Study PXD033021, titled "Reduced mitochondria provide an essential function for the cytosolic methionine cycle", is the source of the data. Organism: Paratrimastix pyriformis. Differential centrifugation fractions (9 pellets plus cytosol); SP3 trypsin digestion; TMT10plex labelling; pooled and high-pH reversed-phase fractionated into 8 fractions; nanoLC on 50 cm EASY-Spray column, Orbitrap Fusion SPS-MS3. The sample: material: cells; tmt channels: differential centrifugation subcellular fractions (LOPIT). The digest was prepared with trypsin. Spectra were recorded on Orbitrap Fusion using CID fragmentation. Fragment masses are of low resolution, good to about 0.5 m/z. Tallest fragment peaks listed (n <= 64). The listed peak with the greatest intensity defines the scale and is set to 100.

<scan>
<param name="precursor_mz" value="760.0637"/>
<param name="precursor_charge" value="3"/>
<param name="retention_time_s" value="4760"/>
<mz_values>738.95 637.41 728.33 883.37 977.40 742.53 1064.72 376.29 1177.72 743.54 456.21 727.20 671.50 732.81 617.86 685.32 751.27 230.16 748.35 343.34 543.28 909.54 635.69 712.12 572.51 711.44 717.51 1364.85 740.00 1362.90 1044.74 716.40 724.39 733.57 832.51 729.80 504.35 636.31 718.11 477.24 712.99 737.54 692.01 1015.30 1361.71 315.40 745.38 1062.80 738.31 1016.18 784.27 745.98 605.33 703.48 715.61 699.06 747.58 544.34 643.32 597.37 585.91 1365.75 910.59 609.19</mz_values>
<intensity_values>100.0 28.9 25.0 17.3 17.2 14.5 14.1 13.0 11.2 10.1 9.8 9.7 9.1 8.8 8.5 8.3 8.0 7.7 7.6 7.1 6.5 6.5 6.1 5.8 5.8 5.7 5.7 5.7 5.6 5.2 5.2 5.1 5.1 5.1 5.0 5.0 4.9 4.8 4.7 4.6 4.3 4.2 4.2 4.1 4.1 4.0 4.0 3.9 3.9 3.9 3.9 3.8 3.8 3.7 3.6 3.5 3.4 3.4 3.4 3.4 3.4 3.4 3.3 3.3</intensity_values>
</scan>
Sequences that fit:
1. (+229.16)-QM(+15.99)IVDVIHGGQAC(+57.02)M(+15.99)TK(+229.16) (very high, 98%)
Mods: a TMT 6/10/11-plex tag on the N-terminus, oxidation on M2, carbamidomethylation on C13, oxidation on M14 and a TMT 6/10/11-plex tag on K16 | Monoisotopic mass: 2277.1685 Da | Mass error: +0.3 ppm | Bonds covered: 5 of 15 | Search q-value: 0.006 | Precursor neutral mass: 2277.169 Da | Residues the ladder does not order: Q1-V4, V6-I7, H8-A12, C13-T15
Marked peaks:
| m/z | ion |
|---|---|
| 376.29 | y1 |
| 617.86 | y9^2+ |
| 717.51 | b4 |
| 738.95 | b12-18^2+ |
| 784.27 | y4 |
| 832.51 | b5 |
| 1044.74 | b7 |